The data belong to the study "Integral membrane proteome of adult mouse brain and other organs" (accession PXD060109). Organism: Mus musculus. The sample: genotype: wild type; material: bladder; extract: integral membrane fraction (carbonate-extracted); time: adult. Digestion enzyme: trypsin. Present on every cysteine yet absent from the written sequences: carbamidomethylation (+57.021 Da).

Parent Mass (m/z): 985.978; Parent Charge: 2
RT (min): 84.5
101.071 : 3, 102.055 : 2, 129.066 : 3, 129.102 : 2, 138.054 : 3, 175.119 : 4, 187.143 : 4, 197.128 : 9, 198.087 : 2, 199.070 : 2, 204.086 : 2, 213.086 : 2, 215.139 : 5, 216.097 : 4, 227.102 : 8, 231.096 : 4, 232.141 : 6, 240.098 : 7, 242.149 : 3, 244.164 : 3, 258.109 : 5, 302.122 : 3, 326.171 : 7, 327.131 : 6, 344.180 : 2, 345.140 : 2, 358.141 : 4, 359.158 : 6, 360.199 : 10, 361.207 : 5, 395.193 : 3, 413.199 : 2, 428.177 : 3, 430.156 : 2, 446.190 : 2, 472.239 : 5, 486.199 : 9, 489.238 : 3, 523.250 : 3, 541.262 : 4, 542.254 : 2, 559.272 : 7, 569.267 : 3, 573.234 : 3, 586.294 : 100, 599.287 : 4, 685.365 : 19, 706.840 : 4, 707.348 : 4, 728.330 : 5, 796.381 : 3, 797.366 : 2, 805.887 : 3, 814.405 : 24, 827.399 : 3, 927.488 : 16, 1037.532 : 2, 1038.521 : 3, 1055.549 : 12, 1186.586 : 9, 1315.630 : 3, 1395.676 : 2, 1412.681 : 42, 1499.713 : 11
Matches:
  LTEQSPEMQIEVPEQGR, secure, 99%
Modified residues: none
Chemical formula: C82H135N23O31S
Calculated monoisotopic mass: 1969.9415 Da
From protein: Sorting nexin-31 (Snx31, Q6P8Y7)
Annotated peaks:
586.294 → y5
1412.681 → y12
814.405 → y7
685.365 → y6
927.488 → y8
1055.549 → y9
1499.713 → y13
360.199 → y3
486.199 → internal PEMQ
1186.586 → y10
197.128 → b2-H2O
227.102 → internal PE
326.171 → b3-H2O
559.272 → b5
240.098 → internal EQ-H2O
232.141 → y2
359.158 → internal TEQ
327.131 → internal EQS-H2O
258.109 → internal EQ
728.330 → internal PEMQIE
472.239 → b4
215.139 → b2
599.287 → internal PEMQI
707.348 → y12^2+ iso1
175.119 → y1
216.097 → internal QS
541.262 → b5-H2O
706.840 → y12^2+
231.096 → internal TE
187.143 → a2
358.141 → internal PEM
1315.630 → y11
242.149 → internal QI
569.267 → y5-NH3
489.238 → y4
1038.521 → y9-NH3
101.071 → imm. Q
446.190 → internal TEQS
345.140 → internal EQS
344.180 → b3
102.055 → imm. E
198.087 → internal QS-H2O
1037.532 → y9-H2O
213.086 → internal TE-H2O